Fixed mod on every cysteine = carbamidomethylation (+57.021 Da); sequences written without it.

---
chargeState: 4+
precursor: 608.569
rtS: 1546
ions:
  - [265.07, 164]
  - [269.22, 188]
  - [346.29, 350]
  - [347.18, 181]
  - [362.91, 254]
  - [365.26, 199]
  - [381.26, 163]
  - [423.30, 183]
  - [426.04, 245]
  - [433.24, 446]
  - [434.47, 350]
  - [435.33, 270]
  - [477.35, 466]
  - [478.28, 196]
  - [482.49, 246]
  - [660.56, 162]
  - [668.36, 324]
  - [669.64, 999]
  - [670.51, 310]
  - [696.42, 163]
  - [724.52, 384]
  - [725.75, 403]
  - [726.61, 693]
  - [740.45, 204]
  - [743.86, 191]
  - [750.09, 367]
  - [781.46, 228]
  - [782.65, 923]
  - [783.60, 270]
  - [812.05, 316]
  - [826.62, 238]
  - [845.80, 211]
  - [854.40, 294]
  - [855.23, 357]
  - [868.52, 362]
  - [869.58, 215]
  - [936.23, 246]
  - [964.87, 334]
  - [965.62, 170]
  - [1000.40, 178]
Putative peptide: ALGKDPSAAGDILQILSGYGASGNR - 99%
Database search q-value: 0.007
Neutral mass: 2430.247 Da
Order not fixed by the main ion series: A1-L2, G3-A8, A9-I12, L13-Q14, I15-S17, G23-R25
Annotation:
669.64: b14++
782.65: y15++ or b16++
433.24: y4
724.52: y7
750.09: y23+++
868.52: y9 or b10
346.29: y3
964.87: b20++
668.36: y13++
854.40: b18++
362.91: y7++
936.23: b19++
781.46: y8
740.45: b8
1000.40: b21++
660.56: b14-H2O++

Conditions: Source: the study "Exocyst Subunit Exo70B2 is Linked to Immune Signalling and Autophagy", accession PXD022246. The specimen is from Arabidopsis thaliana. The study asks how the exocyst subunit Exo70B2 in Arabidopsis is regulated during immune signalling, including its phosphorylation by the kinase MPK3 and its link to autophagy. Mass spectrometry mapped phosphorylation sites on Exo70B2 from in vitro kinase assays and from GFP-Exo70B2 immunoprecipitated from plants. Protein digestion was performed with trypsin. Note that the data were acquired on Q Exactive Plus with CID fragmentation. The fragment scans are low resolution (about ±0.5 m/z).